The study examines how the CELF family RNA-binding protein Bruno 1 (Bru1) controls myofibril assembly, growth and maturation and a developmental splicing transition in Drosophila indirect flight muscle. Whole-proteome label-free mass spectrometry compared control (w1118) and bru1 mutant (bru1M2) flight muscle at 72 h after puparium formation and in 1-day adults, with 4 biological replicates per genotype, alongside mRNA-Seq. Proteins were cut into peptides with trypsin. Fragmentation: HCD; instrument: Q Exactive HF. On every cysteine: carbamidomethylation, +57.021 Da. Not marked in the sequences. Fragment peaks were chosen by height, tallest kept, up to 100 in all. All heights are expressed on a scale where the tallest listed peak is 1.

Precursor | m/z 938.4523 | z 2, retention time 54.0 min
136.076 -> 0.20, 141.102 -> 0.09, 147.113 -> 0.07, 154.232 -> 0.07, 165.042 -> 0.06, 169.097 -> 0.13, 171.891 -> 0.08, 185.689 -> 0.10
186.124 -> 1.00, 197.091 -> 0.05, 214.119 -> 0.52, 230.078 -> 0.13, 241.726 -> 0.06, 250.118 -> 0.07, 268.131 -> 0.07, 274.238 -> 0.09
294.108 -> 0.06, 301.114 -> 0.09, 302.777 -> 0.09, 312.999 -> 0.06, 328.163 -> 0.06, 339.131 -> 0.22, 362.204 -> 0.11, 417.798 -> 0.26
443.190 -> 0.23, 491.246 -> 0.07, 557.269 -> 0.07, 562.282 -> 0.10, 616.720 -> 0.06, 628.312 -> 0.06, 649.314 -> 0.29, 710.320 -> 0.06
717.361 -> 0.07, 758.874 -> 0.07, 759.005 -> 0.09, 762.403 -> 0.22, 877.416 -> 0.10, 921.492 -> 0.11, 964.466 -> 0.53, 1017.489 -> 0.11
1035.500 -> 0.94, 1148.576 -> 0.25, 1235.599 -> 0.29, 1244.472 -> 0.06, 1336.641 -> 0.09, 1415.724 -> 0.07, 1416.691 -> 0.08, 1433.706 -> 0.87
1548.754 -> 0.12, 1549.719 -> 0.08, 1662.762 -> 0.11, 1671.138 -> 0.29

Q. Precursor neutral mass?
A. 1874.890 Da. Working: subtract the proton mass 1.00728 from the m/z, then multiply by 2.

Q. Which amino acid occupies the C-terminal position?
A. Lysine (K)

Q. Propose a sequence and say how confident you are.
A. NVNDPTSIASDLSAENTK - firm

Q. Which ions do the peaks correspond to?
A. {"147.113": "y1", "362.204": "y3", "491.246": "y4", "562.282": "y5", "649.314": "y6", "762.403": "y7", "877.416": "y8", "964.466": "y9", "1035.500": "y10", "1148.576": "y11", "1235.599": "y12", "1336.641": "y13", "1433.706": "y14", "717.361": "y14 2+", "1548.754": "y15", "1662.762": "y16", "214.119": "b2", "328.163": "b3", "443.190": "b4", "1017.489": "y10-H2O", "1415.724": "y14-H2O", "1416.691": "y14-NH3", "197.091": "b2-NH3", "710.320": "b7-H2O", "186.124": "a2", "230.078": "internal ND"}

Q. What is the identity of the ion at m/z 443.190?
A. Identity of m/z 443.190: b4 - the first 4 residues (NVND), charge 1+.